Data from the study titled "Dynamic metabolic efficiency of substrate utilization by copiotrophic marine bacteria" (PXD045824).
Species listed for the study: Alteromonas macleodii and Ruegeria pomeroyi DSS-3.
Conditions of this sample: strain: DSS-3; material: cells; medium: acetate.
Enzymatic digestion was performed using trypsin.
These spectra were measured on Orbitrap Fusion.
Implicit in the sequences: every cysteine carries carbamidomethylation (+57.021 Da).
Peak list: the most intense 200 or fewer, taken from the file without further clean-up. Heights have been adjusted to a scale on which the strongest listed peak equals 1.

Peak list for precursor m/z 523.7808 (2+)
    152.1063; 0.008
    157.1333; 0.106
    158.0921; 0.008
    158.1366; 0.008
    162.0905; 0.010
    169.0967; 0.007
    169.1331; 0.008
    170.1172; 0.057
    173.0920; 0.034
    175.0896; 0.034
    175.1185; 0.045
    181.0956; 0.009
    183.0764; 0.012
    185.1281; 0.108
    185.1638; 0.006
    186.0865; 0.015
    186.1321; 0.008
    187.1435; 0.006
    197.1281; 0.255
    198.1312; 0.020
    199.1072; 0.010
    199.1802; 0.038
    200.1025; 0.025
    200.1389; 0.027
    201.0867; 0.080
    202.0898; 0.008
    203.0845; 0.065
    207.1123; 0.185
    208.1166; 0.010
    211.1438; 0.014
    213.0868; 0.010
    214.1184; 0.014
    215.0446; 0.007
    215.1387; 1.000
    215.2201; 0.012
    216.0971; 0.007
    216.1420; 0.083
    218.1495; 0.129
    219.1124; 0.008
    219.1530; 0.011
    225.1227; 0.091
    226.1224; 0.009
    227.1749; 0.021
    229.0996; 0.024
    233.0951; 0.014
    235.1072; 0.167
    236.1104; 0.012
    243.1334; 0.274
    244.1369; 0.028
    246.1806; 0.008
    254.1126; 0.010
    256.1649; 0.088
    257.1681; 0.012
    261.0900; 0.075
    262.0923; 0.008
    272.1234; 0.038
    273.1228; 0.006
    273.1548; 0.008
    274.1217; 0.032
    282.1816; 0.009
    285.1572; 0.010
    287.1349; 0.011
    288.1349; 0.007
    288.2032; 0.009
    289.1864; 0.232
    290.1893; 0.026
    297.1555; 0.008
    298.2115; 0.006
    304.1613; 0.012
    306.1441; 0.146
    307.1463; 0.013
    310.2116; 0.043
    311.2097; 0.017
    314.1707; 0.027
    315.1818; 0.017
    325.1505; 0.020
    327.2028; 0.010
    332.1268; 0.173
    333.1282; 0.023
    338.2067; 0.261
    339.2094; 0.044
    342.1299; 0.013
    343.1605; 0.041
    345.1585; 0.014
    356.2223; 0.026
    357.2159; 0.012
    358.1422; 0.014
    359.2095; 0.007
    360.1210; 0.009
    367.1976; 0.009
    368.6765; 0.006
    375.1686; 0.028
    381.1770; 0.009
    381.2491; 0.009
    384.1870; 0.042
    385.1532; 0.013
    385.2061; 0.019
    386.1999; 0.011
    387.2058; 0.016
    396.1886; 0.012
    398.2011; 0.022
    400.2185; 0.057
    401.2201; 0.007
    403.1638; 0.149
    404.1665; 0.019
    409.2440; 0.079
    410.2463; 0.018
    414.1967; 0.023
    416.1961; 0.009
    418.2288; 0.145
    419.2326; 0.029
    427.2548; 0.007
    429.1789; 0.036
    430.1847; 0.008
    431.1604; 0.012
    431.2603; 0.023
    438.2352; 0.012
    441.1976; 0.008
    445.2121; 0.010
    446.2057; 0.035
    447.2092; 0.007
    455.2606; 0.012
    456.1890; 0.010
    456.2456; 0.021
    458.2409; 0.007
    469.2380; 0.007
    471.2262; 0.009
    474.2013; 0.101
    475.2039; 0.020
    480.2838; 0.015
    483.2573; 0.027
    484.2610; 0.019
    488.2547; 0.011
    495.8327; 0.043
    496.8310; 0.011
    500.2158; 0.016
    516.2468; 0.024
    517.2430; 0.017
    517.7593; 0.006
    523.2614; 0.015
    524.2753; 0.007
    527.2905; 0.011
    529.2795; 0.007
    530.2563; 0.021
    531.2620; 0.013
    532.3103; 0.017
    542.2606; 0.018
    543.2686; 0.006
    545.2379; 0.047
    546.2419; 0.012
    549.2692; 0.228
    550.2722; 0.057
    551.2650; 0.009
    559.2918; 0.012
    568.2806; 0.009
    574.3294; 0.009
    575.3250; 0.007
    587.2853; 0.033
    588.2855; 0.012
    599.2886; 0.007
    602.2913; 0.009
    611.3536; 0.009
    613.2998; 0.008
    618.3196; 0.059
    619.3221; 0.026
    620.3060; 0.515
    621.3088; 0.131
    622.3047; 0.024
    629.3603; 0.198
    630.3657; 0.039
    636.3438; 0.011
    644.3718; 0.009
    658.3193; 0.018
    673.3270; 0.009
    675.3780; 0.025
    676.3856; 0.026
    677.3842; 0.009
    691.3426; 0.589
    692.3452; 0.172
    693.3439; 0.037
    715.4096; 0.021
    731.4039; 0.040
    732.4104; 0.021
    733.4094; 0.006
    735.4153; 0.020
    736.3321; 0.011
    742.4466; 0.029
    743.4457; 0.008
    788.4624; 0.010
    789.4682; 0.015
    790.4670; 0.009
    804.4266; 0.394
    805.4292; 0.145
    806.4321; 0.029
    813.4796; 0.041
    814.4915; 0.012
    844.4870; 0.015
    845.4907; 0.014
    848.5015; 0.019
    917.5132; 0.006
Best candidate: EILAAMEAAK (prob. 0.99)
Monoisotopic mass: 1045.5478 Da; Precursor error: -0.7 ppm; Share of listed intensity explained: 64%; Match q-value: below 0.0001; Precursor neutral mass: 1045.547 Da; Stretches of unproven order: A9-K10
Interpreted peaks: 157.1333 [LA-CO internal]; 158.1366 [LA-CO internal isotope]; 173.0920 [EA-CO internal]; 175.0896 [AM-CO internal]; 183.0764 [EA-H2O internal]; 185.1281 [LA internal]; 186.1321 [LA internal isotope]; 199.1802 [IL-CO internal]; 200.1389 [y2-H2O]; 201.0867 [EA internal]; 202.0898 [EA internal isotope]; 203.0845 [AM internal]; 215.1387 [a2]; 216.1420 [a2 isotope]; 218.1495 [y2]; 219.1530 [y2 isotope]; 225.1227 [b2-H2O]; 227.1749 [IL internal]; 233.0951 [ME-CO internal]; 243.1334 [b2]; 244.1369 [b2 isotope]; 254.1126 [EAA-H2O internal]; 261.0900 [ME internal]; 262.0923 [ME internal isotope]; 272.1234 [EAA internal]; 274.1217 [AAM internal]; 289.1864 [y3]; 290.1893 [y3 isotope]; 298.2115 [ILA internal]; 332.1268 [AME internal]; 333.1282 [AME internal isotope]; 338.2067 [b3-H2O]; 339.2094 [b3-H2O isotope]; 387.2058 [LAAM internal]; 400.2185 [y4-H2O]; 401.2201 [y4-H2O isotope]; 403.1638 [AAME internal]; 404.1665 [AAME internal isotope]; 409.2440 [b4-H2O]; 410.2463 [b4-H2O isotope]; 418.2288 [y4]; 419.2326 [y4 isotope]; 427.2548 [b4]; 480.2838 [b5-H2O]; 549.2692 [y5]; 550.2722 [y5 isotope]; 602.2913 [y6-H2O]; 620.3060 [y6]; 621.3088 [y6 isotope]; 673.3270 [y7-H2O]; 691.3426 [y7]; 692.3452 [y7 isotope]; 693.3439 [y7 2nd isotope]; 804.4266 [y8]; 805.4292 [y8 isotope]; 806.4321 [y8 2nd isotope]; 917.5132 [y9]
Probably mixed in: AALLTLNTAR (2+), giving 175.1185 [y1]; 256.1649 [b3]; 574.3294 [y5]; 675.3780 [y6]; 788.4624 [y7]